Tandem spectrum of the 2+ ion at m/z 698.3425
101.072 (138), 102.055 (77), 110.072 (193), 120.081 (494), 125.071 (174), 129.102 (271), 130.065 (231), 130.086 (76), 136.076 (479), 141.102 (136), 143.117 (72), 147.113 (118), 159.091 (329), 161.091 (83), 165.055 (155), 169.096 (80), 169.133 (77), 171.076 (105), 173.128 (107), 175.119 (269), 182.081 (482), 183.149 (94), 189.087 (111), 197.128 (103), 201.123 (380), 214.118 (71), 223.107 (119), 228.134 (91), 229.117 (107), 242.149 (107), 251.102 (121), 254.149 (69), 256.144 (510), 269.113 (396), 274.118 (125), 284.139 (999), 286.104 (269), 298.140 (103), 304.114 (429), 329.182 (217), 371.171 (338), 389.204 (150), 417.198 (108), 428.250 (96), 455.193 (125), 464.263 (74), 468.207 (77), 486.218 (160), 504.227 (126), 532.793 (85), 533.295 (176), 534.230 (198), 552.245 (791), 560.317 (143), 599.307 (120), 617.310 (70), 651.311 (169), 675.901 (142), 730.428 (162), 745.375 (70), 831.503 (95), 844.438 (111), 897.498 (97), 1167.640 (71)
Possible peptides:
1. STDISLQVPWSY (prob. 0.99)
Modifications: none | Elemental formula: C64H94N14O21 | Monoisotopic mass: 1394.6718 Da | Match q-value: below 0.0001 | Protein match: Kynurenine 3-monooxygenase (Kmo, Q91WN4) | Taxon: Mus musculus | Order taken from the database: S1-T2
Annotation: 182.08 = y1 +Y, 269.11 = y2 +S, 455.19 = y3 +W, 552.25 = y4 +P, 651.31 = y5 +V, 189.09 = b2 +ST, 304.11 = b3 +D, 417.20 = b4 +I, 504.23 = b5 +S, 617.31 = b6 +L, 745.38 = b7 +Q, 844.44 = b8 +V, 251.10 = y2-H2O, 534.23 = y4-H2O, 171.08 = b2-H2O, 286.10 = b3-H2O, 486.22 = b5-H2O, 599.31 = b6-H2O, 161.09 = a2, 389.20 = a4, 329.18 = internal SLQ, 371.17 = internal PWS, 428.25 = internal SLQV, 101.07 = imm Q, 136.08 = imm Y, 159.09 = imm W

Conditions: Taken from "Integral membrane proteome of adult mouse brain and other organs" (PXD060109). Source species: Mus musculus. The protease used was trypsin.